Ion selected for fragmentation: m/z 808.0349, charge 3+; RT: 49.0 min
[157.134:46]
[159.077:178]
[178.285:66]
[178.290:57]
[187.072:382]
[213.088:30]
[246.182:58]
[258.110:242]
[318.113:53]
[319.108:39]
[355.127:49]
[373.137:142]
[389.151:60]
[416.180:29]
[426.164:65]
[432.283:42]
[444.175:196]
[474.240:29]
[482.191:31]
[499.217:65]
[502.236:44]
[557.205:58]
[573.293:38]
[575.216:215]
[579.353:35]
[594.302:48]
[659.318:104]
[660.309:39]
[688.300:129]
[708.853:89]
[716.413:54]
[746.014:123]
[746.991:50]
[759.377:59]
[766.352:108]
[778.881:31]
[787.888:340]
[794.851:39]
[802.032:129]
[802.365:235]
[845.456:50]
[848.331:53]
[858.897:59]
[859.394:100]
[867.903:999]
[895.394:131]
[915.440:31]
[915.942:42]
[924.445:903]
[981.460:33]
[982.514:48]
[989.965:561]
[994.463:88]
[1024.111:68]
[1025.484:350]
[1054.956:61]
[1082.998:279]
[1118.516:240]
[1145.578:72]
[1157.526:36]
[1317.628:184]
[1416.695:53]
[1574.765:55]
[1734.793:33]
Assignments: a2 (159.077), b2 (187.072), y2 (246.182), b3 (258.110), int DAM (318.113), int C[Carbamidomethyl]GT (319.108), b4-H2O (355.127), b4 (373.137), int ADAM (389.151), a5 (416.180), b5-H2O (426.164), y4 (432.283), b5 (444.175), b6-H2O (557.205), y9 2+ (573.293), b6 (575.216), y5 (579.353), y11 2+ (659.318), a7 (660.309), b7 (688.300), y12 2+ (708.853), y6 (716.413), y20 3+ (746.014), y13 2+ (759.377), y14-H2O 2+ (778.881), y14 2+ (787.888), precursor-H2O 3+ (802.032), precursor-NH3 3+ (802.365), y7 (845.456), b8 (848.331), y15-H2O 2+ (858.897), y15-NH3 2+ (859.394), y15 2+ (867.903), y16-H2O 2+ (915.440), y16-H2O 2+ isotope (915.942), y16 2+ (924.445), y17-NH3 2+ (981.460), y8 (982.514), y17 2+ (989.965), y18 2+ (1025.484), y19 2+ (1082.998), y20 2+ (1118.516), y9 (1145.578), y11 (1317.628), y12 (1416.695), y14 (1574.765), y15 (1734.793)
Best match: GEADAMIC[Carbamidomethyl]GTVGDYHEHFSVVK (confident)
Monoisotopic mass: 2421.0729 Da
Error: +4.1 ppm
Matched intensity: 88%
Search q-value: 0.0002

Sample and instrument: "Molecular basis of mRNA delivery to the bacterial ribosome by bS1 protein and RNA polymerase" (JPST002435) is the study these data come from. The sample analysed here came from Escherichia coli. Sample conditions: fraction: peptide SEC fraction 8. For digestion, trypsin was used. Data were collected with HCD fragmentation on Orbitrap Fusion Lumos.